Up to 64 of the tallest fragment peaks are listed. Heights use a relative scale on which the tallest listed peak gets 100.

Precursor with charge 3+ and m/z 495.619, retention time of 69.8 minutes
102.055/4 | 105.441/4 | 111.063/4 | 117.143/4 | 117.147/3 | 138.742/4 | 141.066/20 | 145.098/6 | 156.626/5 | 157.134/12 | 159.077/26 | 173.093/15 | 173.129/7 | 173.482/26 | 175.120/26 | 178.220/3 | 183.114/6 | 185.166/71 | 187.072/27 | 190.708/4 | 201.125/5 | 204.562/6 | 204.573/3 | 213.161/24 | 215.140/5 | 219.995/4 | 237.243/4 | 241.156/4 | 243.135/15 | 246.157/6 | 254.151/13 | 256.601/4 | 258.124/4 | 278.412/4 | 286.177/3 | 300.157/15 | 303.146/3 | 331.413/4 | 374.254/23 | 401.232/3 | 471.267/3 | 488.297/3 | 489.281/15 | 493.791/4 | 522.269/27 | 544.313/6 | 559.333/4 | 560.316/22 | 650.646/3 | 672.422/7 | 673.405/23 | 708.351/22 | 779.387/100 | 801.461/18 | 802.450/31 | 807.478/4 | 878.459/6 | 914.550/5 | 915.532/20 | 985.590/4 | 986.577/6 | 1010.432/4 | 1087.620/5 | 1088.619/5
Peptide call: GELVTAIELANAKR
Confidence: very strong, 99%
Not ruled out: nothing close
Modifications: none; Intensity explained: 22%; From protein: ATP synthase subunit delta (atpH, Q72E01); Residues: 113-126; Measured neutral mass: 1483.835 Da; Order not shown by the fragments: G1-E2, V4-T5, A12-K13
Assignments:
102.055: E immonium
159.077: a2
175.120: y1
187.072: b2
286.177: int TAI
300.157: b3
374.254: y3
401.232: y7^2
471.267: y4-17
488.297: y4
559.333: y5
672.422: y6
801.461: y7
914.550: y8
985.590: y9

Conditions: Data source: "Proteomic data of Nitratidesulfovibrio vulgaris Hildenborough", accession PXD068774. The analysed material came from Nitratidesulfovibrio vulgaris str. Hildenborough. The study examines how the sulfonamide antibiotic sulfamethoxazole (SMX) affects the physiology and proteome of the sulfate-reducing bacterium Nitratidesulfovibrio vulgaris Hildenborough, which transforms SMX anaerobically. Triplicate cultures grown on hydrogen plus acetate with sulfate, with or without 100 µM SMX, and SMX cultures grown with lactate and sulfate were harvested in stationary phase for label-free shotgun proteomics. Experimental condition: strain: Hildenborough DSM 644; material: whole cell pellet; treatment: no sulfamethoxazole; dose: 0 µM; medium: hydrogen, acetate, sulfate; time: day 31, late stationary phase; extract: tryptic digest of crude extract. Digestion protease: trypsin. Spectra were recorded on Orbitrap Fusion using HCD fragmentation.